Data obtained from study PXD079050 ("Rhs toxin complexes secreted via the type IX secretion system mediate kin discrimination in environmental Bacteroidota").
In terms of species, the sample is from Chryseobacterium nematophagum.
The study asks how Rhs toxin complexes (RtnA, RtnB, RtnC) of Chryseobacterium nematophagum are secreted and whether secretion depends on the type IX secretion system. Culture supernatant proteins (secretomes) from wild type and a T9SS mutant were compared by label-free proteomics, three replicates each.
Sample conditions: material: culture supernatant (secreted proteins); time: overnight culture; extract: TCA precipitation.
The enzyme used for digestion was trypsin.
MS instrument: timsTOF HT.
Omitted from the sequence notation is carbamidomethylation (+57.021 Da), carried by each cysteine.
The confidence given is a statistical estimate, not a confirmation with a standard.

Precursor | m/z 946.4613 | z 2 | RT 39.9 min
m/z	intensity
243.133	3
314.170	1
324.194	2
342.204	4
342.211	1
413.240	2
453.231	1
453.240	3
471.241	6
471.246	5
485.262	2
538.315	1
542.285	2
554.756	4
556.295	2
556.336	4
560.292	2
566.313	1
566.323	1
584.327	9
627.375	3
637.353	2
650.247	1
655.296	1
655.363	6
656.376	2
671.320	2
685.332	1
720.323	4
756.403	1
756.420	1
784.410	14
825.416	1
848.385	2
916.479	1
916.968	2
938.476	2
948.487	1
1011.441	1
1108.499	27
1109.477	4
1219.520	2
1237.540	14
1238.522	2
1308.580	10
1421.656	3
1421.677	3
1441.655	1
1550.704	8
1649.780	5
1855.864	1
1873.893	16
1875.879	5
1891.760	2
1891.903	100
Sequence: ELVELAEPYQCTFHR (99%)
Formula: C84H126N22O26S | Calculated monoisotopic mass: 1890.8934 Da | Explained intensity: 78% | Bonds covered: 10 of 14 | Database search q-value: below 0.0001 | Source protein: PF03932 family protein CutC (cutC, A0A3M7LAL6) | Residues: 108-122 | Measured neutral mass: 1890.908 Da
What each peak is:
| m/z | ion |
|---|---|
| 243.133 | b2 |
| 314.170 | internal-ELA |
| 324.194 | b3-H2O |
| 342.204 | b3 |
| 413.240 | internal-VELA |
| 453.231 | b4-H2O |
| 471.246 | b4 |
| 542.285 | y4-H2O |
| 554.756 | y8 2+ |
| 556.336 | a5 |
| 560.292 | y4 |
| 566.323 | b5-H2O |
| 584.327 | b5 |
| 627.375 | a6 |
| 637.353 | b6-H2O |
| 655.363 | b6 |
| 720.323 | y5 |
| 784.410 | b7 |
| 848.385 | y6 |
| 1011.441 | y7 |
| 1108.499 | y8 |
| 1219.520 | y9-H2O |
| 1237.540 | y9 |
| 1308.580 | y10 |
| 1421.656 | y11 |
| 1550.704 | y12 |
| 1649.780 | y13 |
| 1891.903 | precursor |